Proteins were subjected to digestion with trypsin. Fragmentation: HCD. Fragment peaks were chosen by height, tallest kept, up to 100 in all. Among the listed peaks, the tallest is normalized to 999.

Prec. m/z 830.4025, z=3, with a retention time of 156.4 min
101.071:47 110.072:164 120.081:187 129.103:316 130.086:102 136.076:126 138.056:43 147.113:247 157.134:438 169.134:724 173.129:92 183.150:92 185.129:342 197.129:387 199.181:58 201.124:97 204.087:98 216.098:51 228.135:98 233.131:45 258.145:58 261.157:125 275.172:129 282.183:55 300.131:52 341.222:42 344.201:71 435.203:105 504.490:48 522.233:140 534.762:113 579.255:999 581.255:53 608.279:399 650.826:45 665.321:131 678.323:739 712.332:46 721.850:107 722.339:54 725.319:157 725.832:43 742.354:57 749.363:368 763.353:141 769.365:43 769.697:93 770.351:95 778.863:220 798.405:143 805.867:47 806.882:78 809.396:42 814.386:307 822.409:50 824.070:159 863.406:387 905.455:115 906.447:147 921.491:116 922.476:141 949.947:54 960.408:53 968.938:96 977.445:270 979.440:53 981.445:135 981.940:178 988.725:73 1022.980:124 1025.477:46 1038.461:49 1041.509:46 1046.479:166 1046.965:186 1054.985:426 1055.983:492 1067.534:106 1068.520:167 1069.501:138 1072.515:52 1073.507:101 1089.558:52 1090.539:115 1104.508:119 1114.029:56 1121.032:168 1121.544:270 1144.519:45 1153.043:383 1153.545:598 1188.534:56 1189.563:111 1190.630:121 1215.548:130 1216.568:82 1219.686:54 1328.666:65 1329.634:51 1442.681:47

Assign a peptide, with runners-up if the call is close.
IAPVFFREEYM[+15.9949]LNNAVGSC[+57.0215]QK
Assignment confidence: secure, 99%

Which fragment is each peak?
579.255: y5, 678.323: y6, 169.134: internal-PV-CO, 1153.545: y19^2 13C, 157.134: a2, 1054.985: y17^2, 863.406: y8, 197.129: internal-PV, 1153.043: y19^2, 749.363: y7, 185.129: b2, 129.103: y1-H2O, 977.445: y9, 147.113: y1, 120.081: immonium F, 981.940: y16^2 13C, 1046.479: y17-NH3^2, 906.447: b15^2, 522.233: y4, 981.445: y16^2, 275.172: y2, 136.076: immonium Y, 1022.980: y17-CH4SO^2, 1104.508: y18^2, 1090.539: y10, 435.203: y3, 130.086: y1-NH3, 1073.507: y10-NH3, 228.135: internal-LN, 258.145: y2-NH3, 282.183: b3, 960.408: y9-NH3, 300.131: internal-NNA, 1072.515: y10-H2O, 101.071: immonium Q, 1144.519: y19-NH3^2

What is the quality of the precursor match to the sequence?
The theoretical value, m/z 830.4032, yields a relative error of -0.9 ppm.

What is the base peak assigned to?
m/z 579.255: y5, the last 5 residues (GSCQK), charge 1+.

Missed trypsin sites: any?
The count is 1, after R7.

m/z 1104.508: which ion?
m/z 1104.508 corresponds to y18^2, i.e. the last 18 residues (VFFREEYMLNNAVGSCQK), charge 2+.